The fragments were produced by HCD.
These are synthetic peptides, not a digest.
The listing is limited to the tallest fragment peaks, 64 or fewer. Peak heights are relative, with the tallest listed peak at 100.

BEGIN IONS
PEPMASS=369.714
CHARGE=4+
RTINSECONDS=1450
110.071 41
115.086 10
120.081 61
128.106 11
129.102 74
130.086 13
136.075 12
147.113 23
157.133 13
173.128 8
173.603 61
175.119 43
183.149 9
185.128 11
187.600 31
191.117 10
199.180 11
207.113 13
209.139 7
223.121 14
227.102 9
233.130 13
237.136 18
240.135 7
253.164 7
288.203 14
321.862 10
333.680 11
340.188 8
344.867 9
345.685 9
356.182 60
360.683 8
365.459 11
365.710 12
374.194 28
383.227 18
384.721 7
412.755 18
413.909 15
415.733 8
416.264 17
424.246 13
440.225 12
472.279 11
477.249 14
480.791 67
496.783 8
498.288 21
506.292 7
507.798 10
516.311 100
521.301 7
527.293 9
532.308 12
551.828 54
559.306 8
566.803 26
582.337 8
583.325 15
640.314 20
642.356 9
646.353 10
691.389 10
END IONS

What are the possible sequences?
HVHAALRFQGALR (firm, 99%)

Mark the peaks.
516.311  y9²⁺
480.791  y8²⁺
120.081  imm(F)
356.182  b3-H2O
551.828  y10²⁺
175.119  y1
110.071  imm(H)
187.600  b3²⁺
374.194  b3
237.136  b2
416.264  y4
413.909  y11³⁺
223.121  b4²⁺
288.203  y2
157.133  AL-CO internal
424.246  y7²⁺
365.710  precursor-NH3⁴⁺ 13C
472.279  y8-NH3²⁺
185.128  AL internal
365.459  precursor-NH3⁴⁺
507.798  y9-NH3²⁺
691.389  y6
642.356  b12-H2O²⁺
527.293  y5-NH3
559.306  b10²⁺
415.733  y7-NH3²⁺
384.721  b7-NH3²⁺
209.139  a2

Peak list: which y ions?
y1, y2, y4, y6, y7, y8, y9, y10 and y11.

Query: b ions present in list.
b2, b3, b4 and b10.

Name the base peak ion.
That peak, m/z 516.311, is y9²⁺: the last 9 residues (ALRFQGALR), charge 2+.

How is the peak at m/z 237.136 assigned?
m/z 237.136 is due to b2, that is, the first 2 residues (HV), charge 1+.